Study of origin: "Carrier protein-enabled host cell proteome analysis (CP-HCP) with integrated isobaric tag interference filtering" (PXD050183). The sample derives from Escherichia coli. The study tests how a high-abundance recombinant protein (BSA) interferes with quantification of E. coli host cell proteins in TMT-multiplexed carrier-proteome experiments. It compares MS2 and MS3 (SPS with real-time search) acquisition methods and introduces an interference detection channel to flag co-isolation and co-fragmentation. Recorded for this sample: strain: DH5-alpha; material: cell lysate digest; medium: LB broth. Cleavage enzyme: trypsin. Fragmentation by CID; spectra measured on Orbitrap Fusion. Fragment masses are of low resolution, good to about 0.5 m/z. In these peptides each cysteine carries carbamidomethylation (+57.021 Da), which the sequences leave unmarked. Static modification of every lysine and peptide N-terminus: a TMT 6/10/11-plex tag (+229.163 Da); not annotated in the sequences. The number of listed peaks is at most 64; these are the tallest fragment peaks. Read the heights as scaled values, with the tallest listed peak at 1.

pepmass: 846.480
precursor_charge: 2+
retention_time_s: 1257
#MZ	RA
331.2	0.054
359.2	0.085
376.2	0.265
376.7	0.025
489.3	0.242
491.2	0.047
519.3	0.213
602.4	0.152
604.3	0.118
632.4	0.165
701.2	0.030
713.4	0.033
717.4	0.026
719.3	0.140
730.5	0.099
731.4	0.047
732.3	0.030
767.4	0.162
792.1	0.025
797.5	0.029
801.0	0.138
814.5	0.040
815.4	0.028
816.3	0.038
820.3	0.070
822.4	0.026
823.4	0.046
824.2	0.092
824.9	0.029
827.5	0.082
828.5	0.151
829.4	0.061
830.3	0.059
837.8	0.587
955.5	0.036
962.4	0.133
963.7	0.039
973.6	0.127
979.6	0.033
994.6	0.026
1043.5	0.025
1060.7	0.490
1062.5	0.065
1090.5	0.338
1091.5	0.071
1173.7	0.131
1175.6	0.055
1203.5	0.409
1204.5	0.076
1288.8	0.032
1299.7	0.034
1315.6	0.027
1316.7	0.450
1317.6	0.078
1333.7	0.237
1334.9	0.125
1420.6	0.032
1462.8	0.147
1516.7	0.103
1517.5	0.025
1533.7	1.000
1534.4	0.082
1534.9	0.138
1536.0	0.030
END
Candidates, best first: {"ECISENQILK": "99%"}
Modified residues: only the fixed ones
Calculated mass: 1690.9330 Da
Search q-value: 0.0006
Observed mass: 1690.945 Da
Assigned peaks: 331.2 [a1], 359.2 [b1], 376.2 [y1], 489.3 [y2], 491.2 [a2], 519.3 [b2], 602.4 [y3], 604.3 [a3], 632.4 [b3], 701.2 [b4-H2O], 713.4 [y4-NH3], 719.3 [b4], 730.5 [y4], 731.4 [y4 isotope], 820.3 [a5], 827.5 [y5-NH3], 837.8 [precursor-H2O++], 955.5 [y6-H2O], 962.4 [b6], 973.6 [y6], 1043.5 [y7-NH3], 1060.7 [y7], 1062.5 [a7], 1090.5 [b7], 1091.5 [b7 isotope], 1173.7 [y8], 1175.6 [a8], 1203.5 [b8], 1204.5 [b8 isotope], 1299.7 [b9-NH3], 1316.7 [b9], 1317.6 [b9 isotope], 1333.7 [y9], 1334.9 [y9 isotope]